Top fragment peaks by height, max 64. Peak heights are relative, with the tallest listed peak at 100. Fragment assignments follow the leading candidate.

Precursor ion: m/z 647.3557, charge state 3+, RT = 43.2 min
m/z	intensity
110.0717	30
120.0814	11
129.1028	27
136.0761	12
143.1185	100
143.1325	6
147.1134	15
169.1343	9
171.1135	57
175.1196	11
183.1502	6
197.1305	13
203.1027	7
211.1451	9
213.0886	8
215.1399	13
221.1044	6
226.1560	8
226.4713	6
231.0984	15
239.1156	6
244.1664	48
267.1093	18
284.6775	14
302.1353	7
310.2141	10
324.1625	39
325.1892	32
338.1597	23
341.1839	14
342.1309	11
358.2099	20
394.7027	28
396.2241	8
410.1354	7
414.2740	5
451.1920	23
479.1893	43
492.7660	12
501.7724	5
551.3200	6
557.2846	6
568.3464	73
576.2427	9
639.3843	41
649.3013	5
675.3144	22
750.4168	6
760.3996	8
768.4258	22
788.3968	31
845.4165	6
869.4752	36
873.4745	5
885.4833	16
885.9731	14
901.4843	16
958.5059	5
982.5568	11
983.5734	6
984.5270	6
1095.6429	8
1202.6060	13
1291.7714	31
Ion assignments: 147.1134 (y1+ +K), 244.1664 (y2+ +P), 358.2099 (y3+ +N), 568.3464 (y5+ +PL), 284.6775 (y5++), 639.3843 (y6+ +A), 768.4258 (y7+ +E), 869.4752 (y8+ +T), 982.5568 (y9+ +L), 1095.6429 (y10+ +L), 1291.7714 (y12+ +PV), 885.4833 (y16++), 171.1135 (b2+ +VA), 649.3013 (b6+), 845.4165 (b8+ +PV), 958.5059 (b9+ +L), 129.1028 (y1-H2O+), 226.1560 (y2-H2O+), 341.1839 (y3-NH3+), 551.3200 (y5-NH3+), 750.4168 (y7-H2O+), 143.1185 (a2+), 169.1343 (int(PV-CO)), 183.1502 (int(PL-CO)), 197.1305 (int(PV)), 203.1027 (int(TE-CO)), 211.1451 (int(PL)), 213.0886 (int(TE-H2O)), 215.1399 (int(LT)), 231.0984 (int(TE)), 302.1353 (int(TEA)), 310.2141 (int(PVL)), 325.1892 (int(PLN)), 342.1309 (int(PED)), 396.2241 (int(APLN)), 479.1893 (int(PEDH)), 576.2427 (int(PEDHP)), 675.3144 (int(PEDHPV)), 110.0717 (imm. H)
Suggested sequence: VAPEDHPVLLTEAPLNPK, probability 0.99
Mods: none
Calculated monoisotopic mass: 1939.0415 Da
Matched intensity: 72%
Cleavages seen: 11 of 17
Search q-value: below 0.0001
Observed mass: 1939.045 Da
Order taken from the database: V1-A2, P3-H6, P7-V8, P14-L15

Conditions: Peptides were generated by digestion with trypsin. Acquired with HCD fragmentation.